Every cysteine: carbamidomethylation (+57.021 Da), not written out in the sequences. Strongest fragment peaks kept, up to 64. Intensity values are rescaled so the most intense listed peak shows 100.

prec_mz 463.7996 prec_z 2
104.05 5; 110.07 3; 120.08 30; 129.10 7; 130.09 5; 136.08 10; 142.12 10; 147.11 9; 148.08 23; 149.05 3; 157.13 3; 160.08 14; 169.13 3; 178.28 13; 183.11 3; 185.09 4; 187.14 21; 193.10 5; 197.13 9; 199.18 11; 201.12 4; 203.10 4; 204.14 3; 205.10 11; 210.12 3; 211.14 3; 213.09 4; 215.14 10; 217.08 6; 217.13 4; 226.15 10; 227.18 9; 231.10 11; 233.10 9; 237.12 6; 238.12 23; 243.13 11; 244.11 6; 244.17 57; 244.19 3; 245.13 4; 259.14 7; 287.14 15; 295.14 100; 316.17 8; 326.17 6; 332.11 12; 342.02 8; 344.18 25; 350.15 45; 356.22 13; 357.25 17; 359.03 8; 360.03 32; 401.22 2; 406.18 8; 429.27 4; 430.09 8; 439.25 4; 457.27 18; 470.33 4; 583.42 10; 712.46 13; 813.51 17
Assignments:
* 129.10 = y1-H2O
* 130.09 = y1-NH3
* 147.11 = y1
* 187.14 = a2
* 197.13 = b2-H2O
* 215.14 = b2
* 326.17 = b3-H2O
* 344.18 = b3
* 429.27 = a4
* 439.25 = b4-H2O
* 457.27 = b4
* 470.33 = y4
* 583.42 = y5
* 712.46 = y6
* 813.51 = y7
Putative peptide: LTELPLLK (0.95)
Mods: none; Calculated mass: 925.5848 Da; Explained intensity: 21%; Cleavages seen: 5 of 7; Source protein: Thyrotropin receptor (Tshr, P47750); Position in protein: 122-129; Protein's organism: Mus musculus; Observed mass: 925.585 Da

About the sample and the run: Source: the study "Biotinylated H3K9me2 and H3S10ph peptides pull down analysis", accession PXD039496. The biological material was derived from Mus musculus. Recorded for this sample: strain: EGFP-SSC cell line; material: spermatogonial stem cell lysate; treatment: H3K9me2 peptide bait; time: 48 h differentiation co-culture; extract: biotin-streptavidin peptide pull-down, on-bead digest. The protease here was trypsin. MS used: Orbitrap Fusion Lumos. Where isotope peaks gave a fragment's charge, it was converted to its singly charged m/z.